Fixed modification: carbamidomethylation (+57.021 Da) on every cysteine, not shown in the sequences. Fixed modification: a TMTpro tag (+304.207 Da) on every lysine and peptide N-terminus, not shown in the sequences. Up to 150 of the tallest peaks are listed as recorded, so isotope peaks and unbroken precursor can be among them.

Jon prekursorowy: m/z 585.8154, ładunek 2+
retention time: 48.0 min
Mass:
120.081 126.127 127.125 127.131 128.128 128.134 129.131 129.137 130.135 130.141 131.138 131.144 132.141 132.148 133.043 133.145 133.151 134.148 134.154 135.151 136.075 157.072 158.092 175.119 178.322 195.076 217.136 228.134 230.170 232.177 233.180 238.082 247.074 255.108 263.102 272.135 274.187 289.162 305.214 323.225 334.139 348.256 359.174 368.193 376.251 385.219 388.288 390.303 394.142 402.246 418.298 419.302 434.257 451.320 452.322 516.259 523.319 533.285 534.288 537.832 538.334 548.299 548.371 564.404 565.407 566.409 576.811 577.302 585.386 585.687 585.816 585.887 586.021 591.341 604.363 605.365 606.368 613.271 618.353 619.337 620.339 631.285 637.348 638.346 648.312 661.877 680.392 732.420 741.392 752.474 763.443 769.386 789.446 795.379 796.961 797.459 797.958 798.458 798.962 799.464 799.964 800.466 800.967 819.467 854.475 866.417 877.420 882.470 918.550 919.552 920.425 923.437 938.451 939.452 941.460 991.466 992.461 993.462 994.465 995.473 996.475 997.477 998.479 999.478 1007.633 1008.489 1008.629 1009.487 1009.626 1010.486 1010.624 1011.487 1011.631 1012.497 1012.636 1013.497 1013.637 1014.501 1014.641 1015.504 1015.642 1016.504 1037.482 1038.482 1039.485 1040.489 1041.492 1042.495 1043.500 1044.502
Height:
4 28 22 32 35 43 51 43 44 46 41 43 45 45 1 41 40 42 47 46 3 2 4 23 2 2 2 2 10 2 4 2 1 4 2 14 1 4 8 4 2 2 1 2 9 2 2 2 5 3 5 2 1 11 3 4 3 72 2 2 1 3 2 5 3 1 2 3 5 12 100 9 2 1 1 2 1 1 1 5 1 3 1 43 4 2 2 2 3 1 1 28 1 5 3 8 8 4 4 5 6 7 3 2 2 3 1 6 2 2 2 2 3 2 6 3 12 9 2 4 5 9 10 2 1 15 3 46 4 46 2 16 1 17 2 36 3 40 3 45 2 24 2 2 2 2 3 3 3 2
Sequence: AFDMINR 0.99
Modified residues: only the fixed ones
Chemical formula: C45[13C]7H84N12[15N]2O14S
Cleavages seen: 6 of 6
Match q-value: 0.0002
From protein: Probable serine carboxypeptidase CPVL (CPVL, Q9H3G5)
Precursor neutral mass: 1169.616 Da
Order taken from the database: none
Identified fragments: 585.816 prec++; 533.285 y4+; 129.131 reporter; 134.154 reporter; 130.141 reporter; 135.151 reporter; 132.141 reporter; 132.148 reporter; 130.135 reporter; 128.134 reporter; 129.137 reporter; 638.346 b3+; 131.144 reporter; 134.148 reporter; 133.145 reporter; 131.138 reporter; 133.151 reporter; 128.128 reporter; 127.131 reporter; 769.386 b4+; 126.127 reporter; 175.119 y1+; 127.125 reporter; 272.135 y2-NH3+; 376.251 b1+; 305.214 whole tag; 882.470 b5+; 795.379 y6+; 394.142 internal FDM; 289.162 y2+; 648.312 y5+; 120.081 immonium F; 516.259 y4-NH3+; 158.092 y1-NH3+; 741.392 a4+; 577.302 prec-NH3++; 523.319 b2+; 402.246 y3+; 631.285 y5-NH3+; 348.256 a1+; 854.475 a5+; 385.219 y3-NH3+; 576.811 prec-H2O++; 534.288 y4+ iso1; 359.174 internal MIN

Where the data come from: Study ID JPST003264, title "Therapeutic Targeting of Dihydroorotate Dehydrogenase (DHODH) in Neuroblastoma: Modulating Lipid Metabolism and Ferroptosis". The biological material was derived from Homo sapiens. Experimental condition: strain: SK-N-BE(2)C; material: cells; medium: DMEM with 10% fetal bovine serum; mixed conditions: Regorafenib vs DMSO vehicle, DHODH shRNA knockdown vs LacZ control; fraction: fraction 7. The protein sample was treated with trypsin for digestion. Mass spectrometer Orbitrap Fusion Lumos, fragmentation HCD.